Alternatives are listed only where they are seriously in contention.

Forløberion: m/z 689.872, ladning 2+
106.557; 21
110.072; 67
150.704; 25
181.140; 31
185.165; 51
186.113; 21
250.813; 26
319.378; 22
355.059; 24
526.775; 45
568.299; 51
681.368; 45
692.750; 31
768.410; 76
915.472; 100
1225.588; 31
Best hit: VLNHFSIMQQR[+6.0201], 99%
PTMs: a heavy SILAC label on R11 | Chemical formula: C54[13C]6H97N19O16S | Share of listed intensity explained: 70% | Bond coverage: 6 of 10 | Taxon: Homo sapiens | Neutral mass: 1377.729 Da | Residues whose order the peaks leave open: V1-N3, M8-Q10
Assignments: 181.140 y1, 568.299 y4, 681.368 y5, 768.410 y6, 915.472 y7, 526.775 y8²⁺, 185.165 a2, 110.072 imm. H

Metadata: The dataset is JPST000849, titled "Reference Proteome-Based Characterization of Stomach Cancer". Sample: Homo sapiens. The sample: strain: SNU-1; material: cells; health: stomach cancer; fraction: fraction 7. Cleavage enzyme: trypsin. Instrument = Q Exactive; fragmentation = HCD.